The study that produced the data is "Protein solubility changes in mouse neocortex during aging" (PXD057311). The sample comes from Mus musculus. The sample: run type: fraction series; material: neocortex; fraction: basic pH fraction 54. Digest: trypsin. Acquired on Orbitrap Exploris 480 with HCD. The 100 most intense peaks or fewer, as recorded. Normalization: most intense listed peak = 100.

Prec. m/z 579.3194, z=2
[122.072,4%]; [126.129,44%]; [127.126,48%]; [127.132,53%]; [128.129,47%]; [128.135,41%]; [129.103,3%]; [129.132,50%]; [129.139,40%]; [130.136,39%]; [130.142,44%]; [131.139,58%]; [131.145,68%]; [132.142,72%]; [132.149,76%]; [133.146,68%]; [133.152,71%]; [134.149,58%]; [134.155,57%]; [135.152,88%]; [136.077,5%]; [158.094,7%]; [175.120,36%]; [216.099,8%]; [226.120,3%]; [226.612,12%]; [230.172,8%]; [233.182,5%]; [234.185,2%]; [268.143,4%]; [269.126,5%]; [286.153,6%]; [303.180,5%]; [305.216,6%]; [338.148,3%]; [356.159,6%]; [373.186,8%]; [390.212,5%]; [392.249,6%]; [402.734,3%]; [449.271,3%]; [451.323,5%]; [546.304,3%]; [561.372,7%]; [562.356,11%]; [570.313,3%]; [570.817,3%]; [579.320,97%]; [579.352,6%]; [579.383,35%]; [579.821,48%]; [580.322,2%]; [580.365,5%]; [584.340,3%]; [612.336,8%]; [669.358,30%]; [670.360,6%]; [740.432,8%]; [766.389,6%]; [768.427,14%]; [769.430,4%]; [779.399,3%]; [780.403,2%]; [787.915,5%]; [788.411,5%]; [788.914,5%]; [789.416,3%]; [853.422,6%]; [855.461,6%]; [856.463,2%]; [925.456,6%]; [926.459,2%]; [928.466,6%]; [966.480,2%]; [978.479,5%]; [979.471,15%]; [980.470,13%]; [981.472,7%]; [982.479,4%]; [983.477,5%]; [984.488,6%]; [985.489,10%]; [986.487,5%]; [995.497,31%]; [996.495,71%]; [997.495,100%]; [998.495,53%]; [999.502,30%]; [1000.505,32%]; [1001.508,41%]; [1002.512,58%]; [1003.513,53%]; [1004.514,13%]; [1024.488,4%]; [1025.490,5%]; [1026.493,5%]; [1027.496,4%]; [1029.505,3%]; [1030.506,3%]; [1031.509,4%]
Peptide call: (+304.21)-SGYGVSQR
Probability correct: 99%
Modified residues: a TMTpro tag on the N-terminus | Formula: C43[13C]7H81N13[15N]2O16 | Calculated monoisotopic mass: 1156.6161 Da | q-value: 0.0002 | Protein: Junctophilin-4 (Jph4, Q80WT0) | Organism: Mus musculus | Measured neutral mass: 1156.624 Da | Order not fixed by the main ion series: none
Fragment ions: {"126.129": "reporter", "127.126": "reporter", "127.132": "reporter", "128.129": "reporter", "128.135": "reporter", "129.132": "reporter", "129.139": "reporter", "130.136": "reporter", "130.142": "reporter", "131.139": "reporter", "131.145": "reporter", "132.142": "reporter", "132.149": "reporter", "133.146": "reporter", "133.152": "reporter", "134.149": "reporter", "134.155": "reporter", "135.152": "reporter", "136.077": "Imm-Y", "158.094": "y1-NH3", "175.120": "y1", "286.153": "y2-NH3", "303.180": "y2", "305.216": "whole tag", "373.186": "y3-NH3", "390.212": "y3", "392.249": "b1", "449.271": "b2", "546.304": "y5", "570.313": "parent-H2O^2", "570.817": "parent-H2O^2+i", "579.320": "parent^2", "579.821": "parent^2+i", "580.322": "parent^2+2i", "584.340": "a3", "612.336": "b3", "669.358": "b4", "670.360": "b4+i", "740.432": "a5", "766.389": "y7", "768.427": "b5", "769.430": "b5+i", "855.461": "b6", "856.463": "b6+i"}